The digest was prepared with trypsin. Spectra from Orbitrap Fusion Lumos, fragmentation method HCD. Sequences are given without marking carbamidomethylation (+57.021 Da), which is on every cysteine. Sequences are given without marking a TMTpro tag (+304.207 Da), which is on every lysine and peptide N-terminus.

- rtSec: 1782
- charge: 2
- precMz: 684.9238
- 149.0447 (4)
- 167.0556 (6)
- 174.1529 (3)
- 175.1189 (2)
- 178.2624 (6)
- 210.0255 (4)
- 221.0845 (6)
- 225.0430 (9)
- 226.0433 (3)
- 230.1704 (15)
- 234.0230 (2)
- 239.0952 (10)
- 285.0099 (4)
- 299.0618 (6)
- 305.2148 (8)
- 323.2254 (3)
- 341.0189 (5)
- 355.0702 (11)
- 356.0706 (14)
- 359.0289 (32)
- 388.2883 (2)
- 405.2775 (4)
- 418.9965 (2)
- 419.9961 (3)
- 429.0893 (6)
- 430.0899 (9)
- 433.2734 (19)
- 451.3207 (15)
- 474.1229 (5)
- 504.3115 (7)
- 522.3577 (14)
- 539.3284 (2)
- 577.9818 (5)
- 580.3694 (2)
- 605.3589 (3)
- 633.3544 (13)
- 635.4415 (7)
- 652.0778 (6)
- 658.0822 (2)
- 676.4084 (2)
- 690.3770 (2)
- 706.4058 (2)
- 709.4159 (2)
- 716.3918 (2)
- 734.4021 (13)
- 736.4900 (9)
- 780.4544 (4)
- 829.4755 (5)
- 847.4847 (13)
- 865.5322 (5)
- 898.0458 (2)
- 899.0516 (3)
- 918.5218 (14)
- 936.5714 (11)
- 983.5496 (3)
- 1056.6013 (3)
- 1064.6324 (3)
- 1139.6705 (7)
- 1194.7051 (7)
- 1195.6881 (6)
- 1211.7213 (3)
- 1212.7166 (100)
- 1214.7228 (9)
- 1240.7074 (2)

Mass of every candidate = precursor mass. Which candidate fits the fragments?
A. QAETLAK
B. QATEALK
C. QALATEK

Best fit: A
Matches among the b and y ions: 12 for A, 9 for B and 7 for C.

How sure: 0.99
Peak annotations:
ion	m/z
b(1)	433.2734
y(1)	451.3207
b(6)	918.5218
y(2)	522.3577
b(5)	847.4847
b(3)	633.3544
b(4)	734.4021
y(6)	936.5714
y(4)	736.4900
tag ion	305.2148
b(2)	504.3115
y(3)	635.4415
y(5)	865.5322
b(5)-H2O	829.4755
a(1)	405.2775
a(3)	605.3589
parent-NH3^2+	676.4084
a(4)	706.4058
b(4)-H2O	716.3918